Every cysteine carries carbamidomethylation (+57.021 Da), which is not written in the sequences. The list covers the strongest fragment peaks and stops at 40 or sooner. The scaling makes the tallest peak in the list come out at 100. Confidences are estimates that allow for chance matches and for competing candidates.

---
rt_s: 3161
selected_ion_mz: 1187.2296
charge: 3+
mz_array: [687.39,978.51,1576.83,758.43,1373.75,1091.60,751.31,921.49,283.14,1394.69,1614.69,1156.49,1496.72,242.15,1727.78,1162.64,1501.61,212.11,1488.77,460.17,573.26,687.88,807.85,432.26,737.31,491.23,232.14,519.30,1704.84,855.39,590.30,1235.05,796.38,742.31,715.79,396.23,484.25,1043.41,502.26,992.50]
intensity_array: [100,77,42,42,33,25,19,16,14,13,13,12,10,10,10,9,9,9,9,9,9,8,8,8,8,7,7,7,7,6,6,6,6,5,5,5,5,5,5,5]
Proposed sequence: MENEELHCIGCGAIIQSEDPNALGYAPASSLGR (almost certain)
Precursor error: +13.8 ppm; Protein match: Potassium-dependent GTPase involved in ribosome 30S assembly (yqeH, A0A1D2KYZ3); Residues: 1-33; Taxon: Brochothrix thermosphacta; Order not shown by the fragments: M1-C8, G10-G12, S17-E18, P20-N21, P27-A28, S30-L31, G32-R33
Ions assigned: 232.14 y(2), 432.26 y(4), 519.30 y(5), 687.39 y(7), 758.43 y(8), 921.49 y(9), 978.51 y(10), 1091.60 y(11), 1162.64 y(12), 1373.75 y(14), 1488.77 y(15), 1704.84 y(17), 1043.41 b(8), 1156.49 b(9), 715.79 b(12)++, 1501.61 b(13), 751.31 b(13)++, 1614.69 b(14), 807.85 b(14)++, 1727.78 b(15), 1235.05 b(22)++, 855.39 b(15)-H2O++, 212.11 PN internal, 242.15 IQ internal, 283.14 PNA internal, 396.23 PNAL internal, 460.17 QSED internal

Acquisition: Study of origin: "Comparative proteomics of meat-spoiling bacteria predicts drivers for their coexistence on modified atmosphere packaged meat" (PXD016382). Recorded for this sample: material: bacterial cells; medium: meat simulation medium; time: exponential growth phase. Enzyme: trypsin. Fragmentation: HCD; instrument: Q Exactive HF-X.